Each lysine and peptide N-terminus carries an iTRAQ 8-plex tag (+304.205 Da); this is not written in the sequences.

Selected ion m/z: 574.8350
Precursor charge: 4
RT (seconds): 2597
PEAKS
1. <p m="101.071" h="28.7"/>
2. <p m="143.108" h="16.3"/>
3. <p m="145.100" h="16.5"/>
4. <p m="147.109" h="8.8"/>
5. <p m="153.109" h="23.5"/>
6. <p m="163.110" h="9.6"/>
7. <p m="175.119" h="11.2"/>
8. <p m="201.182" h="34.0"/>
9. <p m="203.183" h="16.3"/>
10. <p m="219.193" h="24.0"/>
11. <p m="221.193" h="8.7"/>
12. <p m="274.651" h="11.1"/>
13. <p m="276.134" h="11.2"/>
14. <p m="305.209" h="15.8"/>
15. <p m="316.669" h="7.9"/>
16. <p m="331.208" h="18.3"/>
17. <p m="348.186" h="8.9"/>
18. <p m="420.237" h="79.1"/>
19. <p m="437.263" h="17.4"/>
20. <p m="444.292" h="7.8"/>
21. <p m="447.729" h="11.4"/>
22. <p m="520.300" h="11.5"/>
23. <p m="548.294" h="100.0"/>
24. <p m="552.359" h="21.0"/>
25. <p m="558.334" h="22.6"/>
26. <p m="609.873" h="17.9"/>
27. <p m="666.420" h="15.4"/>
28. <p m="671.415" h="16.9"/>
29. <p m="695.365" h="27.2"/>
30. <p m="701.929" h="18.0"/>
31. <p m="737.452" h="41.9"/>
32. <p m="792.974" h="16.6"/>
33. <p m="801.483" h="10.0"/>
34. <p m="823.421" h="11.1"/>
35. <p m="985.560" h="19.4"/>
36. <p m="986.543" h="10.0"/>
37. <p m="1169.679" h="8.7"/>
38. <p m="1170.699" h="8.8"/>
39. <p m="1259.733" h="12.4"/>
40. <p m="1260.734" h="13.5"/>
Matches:
1. DQFQAALDKINIGVR, probability 0.99
Mods: only the fixed ones
Formula: C88[13C]14H170N28[15N]2O29
Precursor mass error: -2.2 ppm
Bonds covered: 13 of 14
Annotated peaks:
175.12,y1
331.21,y3
444.29,y4
558.33,y5
671.42,y6
552.36,y7++
609.87,y8++
666.42,y9++
701.93,y10++
737.45,y11++
801.48,y12++
420.24,b1
548.29,b2
695.37,b3
823.42,b4
792.97,y12-NH3++
520.30,a2
276.13,int QF
101.07,imm(Q)
305.21,intact tag

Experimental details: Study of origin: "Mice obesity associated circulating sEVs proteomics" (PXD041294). Conditions of this sample: organism: Mus musculus; strain: C57BL/6; material: circulating small extracellular vesicles from blood; extract: ultracentrifugation-purified small extracellular vesicles, tryptic peptides; diet: control diet and high fat diet samples mixed (iTRAQ). Digest: trypsin. Spectra were acquired on Q Exactive.